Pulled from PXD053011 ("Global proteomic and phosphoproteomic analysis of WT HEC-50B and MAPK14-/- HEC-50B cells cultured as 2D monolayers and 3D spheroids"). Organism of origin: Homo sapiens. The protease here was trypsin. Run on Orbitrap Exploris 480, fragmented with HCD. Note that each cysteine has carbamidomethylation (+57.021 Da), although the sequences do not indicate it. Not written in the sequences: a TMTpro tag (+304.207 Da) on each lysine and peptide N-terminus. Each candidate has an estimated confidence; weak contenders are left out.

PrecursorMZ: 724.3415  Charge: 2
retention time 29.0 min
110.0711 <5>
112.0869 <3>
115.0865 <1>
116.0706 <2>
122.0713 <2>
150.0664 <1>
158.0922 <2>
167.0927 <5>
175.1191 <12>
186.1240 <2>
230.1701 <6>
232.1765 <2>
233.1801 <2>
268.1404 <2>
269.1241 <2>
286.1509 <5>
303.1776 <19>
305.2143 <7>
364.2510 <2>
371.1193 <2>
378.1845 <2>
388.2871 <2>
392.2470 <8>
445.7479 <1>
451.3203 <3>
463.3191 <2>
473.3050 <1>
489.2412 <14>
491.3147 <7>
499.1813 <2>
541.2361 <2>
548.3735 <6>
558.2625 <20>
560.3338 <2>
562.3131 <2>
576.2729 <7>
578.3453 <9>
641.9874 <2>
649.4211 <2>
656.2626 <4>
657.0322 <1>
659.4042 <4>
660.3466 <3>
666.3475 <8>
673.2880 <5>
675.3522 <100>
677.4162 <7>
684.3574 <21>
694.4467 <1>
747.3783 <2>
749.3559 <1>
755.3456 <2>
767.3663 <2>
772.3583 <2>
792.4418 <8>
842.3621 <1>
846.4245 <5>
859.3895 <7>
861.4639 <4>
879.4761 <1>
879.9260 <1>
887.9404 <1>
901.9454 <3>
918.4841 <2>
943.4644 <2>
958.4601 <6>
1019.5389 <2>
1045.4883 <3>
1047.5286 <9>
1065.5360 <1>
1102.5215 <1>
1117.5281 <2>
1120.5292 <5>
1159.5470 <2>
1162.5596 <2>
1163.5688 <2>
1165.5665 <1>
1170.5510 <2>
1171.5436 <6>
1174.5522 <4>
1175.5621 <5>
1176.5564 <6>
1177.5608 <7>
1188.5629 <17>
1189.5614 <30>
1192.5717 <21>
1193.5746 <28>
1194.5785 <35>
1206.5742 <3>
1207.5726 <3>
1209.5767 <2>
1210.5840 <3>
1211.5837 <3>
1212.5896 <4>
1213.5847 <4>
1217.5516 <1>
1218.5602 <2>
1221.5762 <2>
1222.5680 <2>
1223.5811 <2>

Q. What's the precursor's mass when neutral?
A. 1446.668 Da = 2 × (m/z − 1.00728).

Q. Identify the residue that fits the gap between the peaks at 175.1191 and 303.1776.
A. The gap comes to 128.0585. The residue that fits is glutamine (Q), residue mass 128.0586.

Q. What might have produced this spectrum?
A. SVSVDS(ph)GEQR
ID confidence: very strong, 99%

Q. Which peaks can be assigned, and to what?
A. 112.0869 (imm R-NH3), 158.0922 (y1-NH3), 175.1191 (y1), 286.1509 (y2-NH3), 303.1776 (y2), 305.2143 (cleaved tag), 364.2510 (a1), 392.2470 (b1), 463.3191 (a2), 473.3050 (b2-H2O), 489.2412 (y4), 491.3147 (b2), 558.2625 (y5-H3PO4), 560.3338 (b3-H2O), 578.3453 (b3), 649.4211 (a4), 659.4042 (b4-H2O), 673.2880 (y6-H3PO4), 675.3522 (p-H3PO4(2+)), 677.4162 (b4), 772.3583 (y7-H3PO4), 792.4418 (b5), 859.3895 (y8-H3PO4), 861.4639 (b6-H3PO4), 918.4841 (b7-H3PO4), 958.4601 (y9-H3PO4), 1047.5286 (b8-H3PO4)

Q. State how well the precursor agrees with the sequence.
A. The calculated m/z comes out at 724.3411, for an error of +0.6 ppm.

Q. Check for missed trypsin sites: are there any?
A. It has none.